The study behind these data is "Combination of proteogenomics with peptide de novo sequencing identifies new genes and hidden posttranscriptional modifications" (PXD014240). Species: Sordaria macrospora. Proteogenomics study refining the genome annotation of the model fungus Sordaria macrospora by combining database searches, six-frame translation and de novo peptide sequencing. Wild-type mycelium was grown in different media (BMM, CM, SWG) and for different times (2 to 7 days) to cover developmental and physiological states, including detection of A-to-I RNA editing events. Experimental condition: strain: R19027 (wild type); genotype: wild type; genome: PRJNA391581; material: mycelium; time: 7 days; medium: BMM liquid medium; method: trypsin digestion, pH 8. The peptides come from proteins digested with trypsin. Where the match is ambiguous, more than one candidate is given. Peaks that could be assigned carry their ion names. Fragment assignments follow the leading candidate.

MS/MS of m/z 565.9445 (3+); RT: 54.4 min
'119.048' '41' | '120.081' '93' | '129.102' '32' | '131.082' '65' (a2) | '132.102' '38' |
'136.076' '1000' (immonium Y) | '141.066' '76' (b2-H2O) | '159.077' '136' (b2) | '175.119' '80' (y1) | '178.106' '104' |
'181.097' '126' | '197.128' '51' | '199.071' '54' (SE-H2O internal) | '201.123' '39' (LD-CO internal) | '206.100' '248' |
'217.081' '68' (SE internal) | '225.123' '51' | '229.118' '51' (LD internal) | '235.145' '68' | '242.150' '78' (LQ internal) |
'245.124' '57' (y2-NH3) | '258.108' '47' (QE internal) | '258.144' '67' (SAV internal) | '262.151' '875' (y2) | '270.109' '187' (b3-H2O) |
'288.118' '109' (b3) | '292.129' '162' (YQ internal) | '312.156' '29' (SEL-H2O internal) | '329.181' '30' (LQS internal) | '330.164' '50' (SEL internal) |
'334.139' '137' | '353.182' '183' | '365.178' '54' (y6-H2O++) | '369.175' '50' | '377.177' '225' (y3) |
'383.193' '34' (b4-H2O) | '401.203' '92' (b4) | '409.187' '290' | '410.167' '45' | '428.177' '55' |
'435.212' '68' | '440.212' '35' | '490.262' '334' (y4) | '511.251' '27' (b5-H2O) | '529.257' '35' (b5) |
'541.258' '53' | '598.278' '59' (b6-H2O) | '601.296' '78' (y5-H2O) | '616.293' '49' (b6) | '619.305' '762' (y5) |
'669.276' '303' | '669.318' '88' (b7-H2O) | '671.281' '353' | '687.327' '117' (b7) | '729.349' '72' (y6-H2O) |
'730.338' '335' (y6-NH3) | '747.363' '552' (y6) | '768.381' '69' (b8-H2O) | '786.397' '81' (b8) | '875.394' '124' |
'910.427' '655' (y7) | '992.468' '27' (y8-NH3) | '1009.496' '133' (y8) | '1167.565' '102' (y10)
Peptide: ASELQSAVYQELDSR
How sure: 99%
Alternatives: none
Molecular formula: C71H114N20O28
Calculated monoisotopic mass: 1694.8111 Da
Error: +0.3 ppm
Order not shown by the fragments: A1-S2